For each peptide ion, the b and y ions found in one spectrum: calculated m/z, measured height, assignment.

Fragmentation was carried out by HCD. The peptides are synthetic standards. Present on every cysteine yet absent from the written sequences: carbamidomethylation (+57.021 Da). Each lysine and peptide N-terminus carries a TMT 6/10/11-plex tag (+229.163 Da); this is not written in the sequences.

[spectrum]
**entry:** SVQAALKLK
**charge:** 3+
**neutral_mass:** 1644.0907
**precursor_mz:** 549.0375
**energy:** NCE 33
 m/z (Th)     Abund assignment
-----------------------------
  317.202       420        b1
  376.276       669        y1
  416.271       390        b2
  423.812       330      y3++
  480.355       360      y4++
  489.360       539        y2
  515.873       310      y5++
  544.329       290        b3
  551.392       549      y6++
  578.876       999      b7++
  615.421       589      y7++
  635.418       490      b8++
  664.955       549      y8++
  686.403       230        b5

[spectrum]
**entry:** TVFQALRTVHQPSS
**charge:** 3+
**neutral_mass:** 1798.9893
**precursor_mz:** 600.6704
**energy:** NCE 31
 m/z (Th)     Abund assignment
-----------------------------
  193.082        92        y2
  290.135       611        y3
  331.218        19        b1
  418.193        37        y4
  430.286        19        b2
  573.845        37      b8++
  577.355        37        b3
  623.379       166      b9++
  691.909       796     b10++
  705.413        19        b4
  755.938       999     b11++
  776.450        19        b5

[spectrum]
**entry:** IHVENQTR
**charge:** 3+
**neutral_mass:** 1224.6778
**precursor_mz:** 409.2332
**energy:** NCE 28
 m/z (Th)     Abund assignment
-----------------------------
  175.119        90        y1
  240.660       380      b2++
  276.167        50        y2
  290.194       110      b3++
  343.254       310        b1
  354.716       170      b4++
  373.693        30      y6++
  404.225       120        y3
  411.737        60      b5++
  442.223        40      y7++
  475.766        30      b6++
  480.313       999        b2
  518.268       450        y4
  579.382        50        b3
  647.311       579        y5
  746.379       120        y6

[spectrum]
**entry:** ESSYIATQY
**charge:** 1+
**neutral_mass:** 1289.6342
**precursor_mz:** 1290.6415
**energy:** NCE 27
 m/z (Th)     Abund assignment
-----------------------------
  310.140        20        y2
  359.213       170        b1
  411.187        30        y3
  446.245       130        b2
  482.225        10        y4
  533.277       230        b3
  696.340       759        b4
  809.424       999        b5
  880.461       739        b6
  981.509       420        b7
 1109.568       190        b8

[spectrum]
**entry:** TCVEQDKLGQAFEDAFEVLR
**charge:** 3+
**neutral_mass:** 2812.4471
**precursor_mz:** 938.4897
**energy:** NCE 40
 m/z (Th)     Abund assignment
-----------------------------
  175.119       549        y1
  288.203        90        y2
  331.218       200        b1
  387.271       220        y3
  491.249       290        b2
  516.314        60        y4
  590.317       150        b3
  660.355       330      b7++
  663.382        70        y5
  716.897       170      b8++
  719.360       260        b4
  734.420       999        y6
  745.408       200      b9++
  809.437       320     b10++
  844.956       220     b11++
  847.418       150        b5
  849.446       180        y7
  918.490       110     b12++
  926.512       250     y14++
  962.445       559        b6
  978.489       140        y8
  983.011        60     b13++
  984.025        30     y15++
 1040.525       460     b14++
 1048.055        60     y16++
 1076.043       200     b15++
 1112.576        20     y17++
 1125.557       170        y9
 1149.578        50     b16++
 1196.595       220       y10
 1214.099        50     b17++
 1242.125        40     y19++
 1320.175        60     b19++
 1324.653        50       y11
 1381.675       280       y12
 1494.759       110       y13

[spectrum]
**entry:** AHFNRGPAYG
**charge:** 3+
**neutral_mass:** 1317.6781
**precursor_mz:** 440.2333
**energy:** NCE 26
 m/z (Th)     Abund assignment
-----------------------------
  219.637        30      b2++
  239.103       120        y2
  301.207        50        b1
  428.243        30      b5++
  438.266        80        b2
  456.754        70      b6++
  505.280        40      b7++
  540.799       999      b8++
  620.315        20        y6
  622.330       100      b9++
  734.358        60        y7
  881.426        50        y8